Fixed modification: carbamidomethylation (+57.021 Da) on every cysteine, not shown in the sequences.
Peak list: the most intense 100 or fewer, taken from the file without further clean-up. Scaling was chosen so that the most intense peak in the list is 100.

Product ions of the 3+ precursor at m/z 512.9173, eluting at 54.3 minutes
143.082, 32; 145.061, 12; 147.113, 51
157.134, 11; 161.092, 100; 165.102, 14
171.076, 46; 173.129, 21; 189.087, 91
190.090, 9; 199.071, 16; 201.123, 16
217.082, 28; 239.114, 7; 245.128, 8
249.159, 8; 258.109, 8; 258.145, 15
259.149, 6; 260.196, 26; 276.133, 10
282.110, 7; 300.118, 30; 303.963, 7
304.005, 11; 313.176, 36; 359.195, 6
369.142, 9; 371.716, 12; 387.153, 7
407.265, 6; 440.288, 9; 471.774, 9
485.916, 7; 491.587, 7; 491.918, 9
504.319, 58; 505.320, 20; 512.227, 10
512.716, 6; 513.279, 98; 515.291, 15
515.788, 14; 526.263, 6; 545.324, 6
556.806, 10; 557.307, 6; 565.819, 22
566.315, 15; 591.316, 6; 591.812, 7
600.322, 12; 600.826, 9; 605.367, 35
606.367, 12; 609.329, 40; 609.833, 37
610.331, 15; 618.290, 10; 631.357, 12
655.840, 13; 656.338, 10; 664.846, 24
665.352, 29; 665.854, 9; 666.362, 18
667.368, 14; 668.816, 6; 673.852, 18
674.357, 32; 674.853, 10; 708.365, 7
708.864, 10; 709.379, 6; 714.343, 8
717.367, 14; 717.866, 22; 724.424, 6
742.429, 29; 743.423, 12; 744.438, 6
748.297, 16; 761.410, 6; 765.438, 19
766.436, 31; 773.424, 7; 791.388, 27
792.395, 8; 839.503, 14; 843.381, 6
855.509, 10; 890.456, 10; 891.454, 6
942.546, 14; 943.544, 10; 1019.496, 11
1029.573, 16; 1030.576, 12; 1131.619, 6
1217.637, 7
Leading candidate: ISTSEEVCSFHLK
Probability correct: 0.90
PTMs: only the fixed ones
Formula: C66H105N17O23S
Calculated monoisotopic mass: 1535.7290 Da
Precursor mass error: +0.7 ppm
Bond coverage: 8 of 12
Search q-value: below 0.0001
Protein: Complement component 5 (C5, A0A0F6QMJ3)
Residues: 1369-1381
Organism: Bos taurus
Matched peaks: y1 = 147.113, y2 = 260.196, y5 = 631.357, y6 = 791.388, y7 = 890.456, y8 = 1019.496, y10^2 = 618.290, y11^2 = 668.816, b2 = 201.123, a2 = 173.129, y6 13C = 792.395, y7 13C = 891.454
Likely also present: TSESTSSLHTPFLK [z=3] - b2 = 189.087, y3 = 407.265, y4 = 504.319, y5 = 605.367, y6 = 742.429, y7 = 855.509, y8 = 942.546, y9 = 1029.573

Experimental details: Organism(s): Bos taurus. Conditions of this sample: material: testes parenchyma. Digestion: trypsin. Mass spectrometer Q Exactive, fragmentation HCD.